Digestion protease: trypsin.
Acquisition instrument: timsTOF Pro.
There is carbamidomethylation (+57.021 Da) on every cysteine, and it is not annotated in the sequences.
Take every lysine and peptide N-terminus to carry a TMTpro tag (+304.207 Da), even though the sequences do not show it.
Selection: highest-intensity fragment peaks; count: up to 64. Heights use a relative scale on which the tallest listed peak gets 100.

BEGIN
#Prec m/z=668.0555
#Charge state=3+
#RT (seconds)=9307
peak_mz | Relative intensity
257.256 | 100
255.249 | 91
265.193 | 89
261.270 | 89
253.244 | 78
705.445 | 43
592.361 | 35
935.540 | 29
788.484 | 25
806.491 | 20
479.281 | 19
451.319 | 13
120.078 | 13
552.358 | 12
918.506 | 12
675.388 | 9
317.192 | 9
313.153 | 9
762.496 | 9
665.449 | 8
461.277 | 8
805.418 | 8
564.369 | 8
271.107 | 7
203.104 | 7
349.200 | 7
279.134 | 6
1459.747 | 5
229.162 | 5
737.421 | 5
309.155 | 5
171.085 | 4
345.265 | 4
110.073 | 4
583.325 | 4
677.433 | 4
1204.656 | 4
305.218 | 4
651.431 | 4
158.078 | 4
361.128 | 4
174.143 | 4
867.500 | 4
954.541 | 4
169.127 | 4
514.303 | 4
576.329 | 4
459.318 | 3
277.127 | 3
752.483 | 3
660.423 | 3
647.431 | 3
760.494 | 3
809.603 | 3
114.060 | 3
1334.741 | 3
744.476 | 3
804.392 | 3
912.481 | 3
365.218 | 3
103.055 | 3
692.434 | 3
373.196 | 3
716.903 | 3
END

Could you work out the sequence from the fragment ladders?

The uncharged mass of the precursor at m/z 668.0555 (3+) is 2001.145 Da.

Beginning at water plus a proton (19.018), read the y ions from the C-terminus:
y1 451.319: +432.301 = K(+304.21)
y3 665.449: +214.130 = possibly L/I + T (order not shown)
y4 752.483: +87.034 = S
y5 867.500: +115.017 = D
y6 954.541: +87.041 = S
Gap between the last y ion and the whole peptide (MH+): 1047.61 = an unresolved gap

b series, N-terminal end first, starting from the mass of a proton (1.007):
b2 479.281: +478.274 = perhaps S + S, after taking off the terminal +304.21
b3 592.361: +113.080 = L/I
b4 705.445: +113.084 = L/I
b5 806.491: +101.046 = T
b6 935.540: +129.049 = E

b 935.540 plus y 954.541 differs from the neutral mass plus two protons by 113.08 = L/I

So far the sequence reads [478.274]LLTELSDS[214.130]K, with masses in place of the unread parts. Read L as L or I.

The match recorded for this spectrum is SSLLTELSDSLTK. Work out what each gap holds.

(+304.21)-SS accounts for the 478.274 gap (calc. 478.271).
LT accounts for the 214.130 gap (calc. 214.132).
Peptide mass: 2001.149 Da (calculated).

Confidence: 0.99
Ion assignments: {"451.319": "y1", "665.449": "y3", "752.483": "y4", "867.500": "y5", "954.541": "y6", "479.281": "b2", "592.361": "b3", "705.445": "b4", "806.491": "b5", "935.540": "b6", "788.484": "b5-18", "564.369": "a3"}